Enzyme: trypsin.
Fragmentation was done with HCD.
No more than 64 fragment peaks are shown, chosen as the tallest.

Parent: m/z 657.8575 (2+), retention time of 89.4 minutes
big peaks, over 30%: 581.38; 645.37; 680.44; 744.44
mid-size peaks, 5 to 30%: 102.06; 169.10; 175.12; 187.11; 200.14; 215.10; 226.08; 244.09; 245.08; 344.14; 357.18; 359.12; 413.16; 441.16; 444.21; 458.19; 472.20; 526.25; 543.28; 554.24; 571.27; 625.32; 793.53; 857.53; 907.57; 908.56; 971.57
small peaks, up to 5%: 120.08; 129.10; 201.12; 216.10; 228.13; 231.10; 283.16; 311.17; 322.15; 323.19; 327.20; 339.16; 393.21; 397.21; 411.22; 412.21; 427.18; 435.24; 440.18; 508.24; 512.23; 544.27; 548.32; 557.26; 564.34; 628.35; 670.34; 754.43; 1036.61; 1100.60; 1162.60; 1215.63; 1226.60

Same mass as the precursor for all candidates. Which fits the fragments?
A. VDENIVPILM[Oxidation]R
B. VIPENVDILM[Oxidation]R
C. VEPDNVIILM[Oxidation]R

Answer A: VDENIVPILM[Oxidation]R.

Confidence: 99%
Annotation:
| m/z | ion |
|---|---|
| 645.37 | y5 |
| 581.38 | y5-CH4SO |
| 744.44 | y6 |
| 680.44 | y6-CH4SO |
| 215.10 | b2 |
| 359.12 | internal DEN |
| 458.19 | b4 |
| 571.27 | b5 |
| 244.09 | internal EN |
| 793.53 | y7-CH4SO |
| 907.57 | y8-CH4SO |
| 472.20 | internal DENI |
| 543.28 | a5 |
| 857.53 | y7 |
| 187.11 | a2 |
| 245.08 | internal DE |
| 344.14 | b3 |
| 971.57 | y8 |
| 554.24 | b5-NH3 |
| 102.06 | Imm-E |
| 357.18 | internal ENI |
| 441.16 | b4-NH3 |
| 175.12 | y1 |
| 200.14 | internal NI-CO |
| 226.08 | internal EN-H2O |
| 339.16 | internal ENI-H2O |
| 228.13 | internal NI |
| 1036.61 | y9-CH4SO |
| 440.18 | b4-H2O |
| 327.20 | internal NIV |
| 628.35 | y5-NH3 |
| 435.24 | y3 |
| 1215.63 | y10 |
| 216.10 | internal EN-CO |
| 323.19 | y5²⁺ |
| 322.15 | y2 |
| 1100.60 | y9 |
| 670.34 | b6 |
| 548.32 | y4 |